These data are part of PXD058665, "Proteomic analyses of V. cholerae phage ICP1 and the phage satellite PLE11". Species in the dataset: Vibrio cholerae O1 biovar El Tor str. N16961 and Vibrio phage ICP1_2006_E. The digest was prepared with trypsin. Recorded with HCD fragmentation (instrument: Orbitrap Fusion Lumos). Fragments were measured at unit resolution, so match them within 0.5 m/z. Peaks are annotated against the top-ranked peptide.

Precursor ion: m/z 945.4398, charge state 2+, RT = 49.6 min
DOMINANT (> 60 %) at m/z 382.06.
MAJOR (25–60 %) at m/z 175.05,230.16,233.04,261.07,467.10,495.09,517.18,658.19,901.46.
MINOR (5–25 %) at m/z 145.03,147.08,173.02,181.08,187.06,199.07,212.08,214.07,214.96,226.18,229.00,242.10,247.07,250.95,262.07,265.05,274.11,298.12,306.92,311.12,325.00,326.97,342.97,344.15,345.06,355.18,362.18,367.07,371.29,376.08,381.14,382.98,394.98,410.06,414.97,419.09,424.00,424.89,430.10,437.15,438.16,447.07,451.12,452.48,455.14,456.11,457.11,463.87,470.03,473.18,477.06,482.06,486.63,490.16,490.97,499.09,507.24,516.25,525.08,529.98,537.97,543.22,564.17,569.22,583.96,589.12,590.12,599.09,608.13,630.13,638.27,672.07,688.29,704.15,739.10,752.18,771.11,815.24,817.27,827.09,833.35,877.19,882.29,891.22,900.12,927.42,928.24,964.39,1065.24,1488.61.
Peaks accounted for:
| m/z | ion |
|---|---|
| 145.03 | a(2)+ |
| 147.08 | y(1)+ |
| 173.02 | b(2)+ |
| 274.11 | b(3)+ |
| 376.08 | y(3)+ |
| 463.87 | b(8)++ |
| 473.18 | y(4)-NH3+ |
| 490.16 | y(4)+ |
| 499.09 | b(5)+ |
| 589.12 | y(5)+ |
| 704.15 | y(6)+ |
| 815.24 | y(7)-H2O+ or b(14)++ |
| 833.35 | y(7)+ |
| 964.39 | y(8)+ |
| 1065.24 | y(9)+ |
| 1488.61 | y(12)+ |
Suggested sequence: TATKPYYTMEDVNNDK
Reliability: 0.90
Modified residues: none; Chemical formula: C81H124N20O30S; Calculated monoisotopic mass: 1888.8513 Da; Error: +7.3 ppm; Bonds covered: 12 of 15; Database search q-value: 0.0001; Order not shown by the fragments: T1-A2, N14-D15